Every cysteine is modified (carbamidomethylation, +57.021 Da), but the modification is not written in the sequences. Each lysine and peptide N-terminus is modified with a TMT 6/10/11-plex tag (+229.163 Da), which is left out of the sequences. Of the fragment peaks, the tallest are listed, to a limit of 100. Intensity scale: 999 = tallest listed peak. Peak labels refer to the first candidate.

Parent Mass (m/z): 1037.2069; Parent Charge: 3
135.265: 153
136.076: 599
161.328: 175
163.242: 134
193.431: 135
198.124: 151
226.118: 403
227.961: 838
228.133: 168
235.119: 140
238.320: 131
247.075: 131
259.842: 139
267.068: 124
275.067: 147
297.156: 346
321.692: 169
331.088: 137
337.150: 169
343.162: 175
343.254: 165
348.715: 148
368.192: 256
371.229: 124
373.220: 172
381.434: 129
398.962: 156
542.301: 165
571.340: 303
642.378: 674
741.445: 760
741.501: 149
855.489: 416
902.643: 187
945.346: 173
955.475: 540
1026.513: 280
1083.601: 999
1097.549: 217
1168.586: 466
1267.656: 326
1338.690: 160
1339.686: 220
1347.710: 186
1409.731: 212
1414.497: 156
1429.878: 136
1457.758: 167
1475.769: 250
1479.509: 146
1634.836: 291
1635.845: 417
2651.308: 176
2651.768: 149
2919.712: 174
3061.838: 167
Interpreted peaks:
373.220: y3
955.475: y8
1026.513: y9
1097.549: y10
1168.586: y11
1267.656: y12
1338.690: y13
1409.731: y14
1634.836: y16
343.254: b1
571.340: b3
642.378: b4
741.445: b5
855.489: b6
1083.601: b8
1347.710: b10
1475.769: b11
1457.758: b11-H2O
198.124: internal QP-CO
226.118: internal QP
228.133: internal NL
235.119: internal PH
297.156: internal PQA
343.162: internal NLD
368.192: internal PQAA
136.076: imm(Y)
1339.686: y13+i
1635.845: y16+i
Peptide matches:
1. INNAVNLDYTQPQAAVAAAPHGYQPTR, very strong, 99%
Mods: only the fixed ones
Formula: C134[13C]4H214N39[15N]O42
Theoretical neutral mass: 3108.5944 Da
Mass error: +1.4 ppm
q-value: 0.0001
From protein: Protein transport protein Sec31A (Sec31, A0A0B4LEZ1)
Order not shown by the fragments: L7-D8, Y9-T10, P12-Q13, P20-Q24, P25-R27

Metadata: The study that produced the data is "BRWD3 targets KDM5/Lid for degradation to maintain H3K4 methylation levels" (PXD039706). Species of origin: Drosophila melanogaster. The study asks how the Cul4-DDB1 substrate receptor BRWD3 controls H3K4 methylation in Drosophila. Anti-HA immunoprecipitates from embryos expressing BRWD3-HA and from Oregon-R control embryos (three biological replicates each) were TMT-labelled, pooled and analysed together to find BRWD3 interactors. Sample conditions: material: embryos; time: 18-24 h after egg laying; extract: anti-HA immunoprecipitation; mixed conditions: BRWD3-HA IP and Oregon-R control IP, 3 replicates each. Protein digestion was performed with trypsin. Instrument and fragmentation method: Orbitrap Fusion, HCD.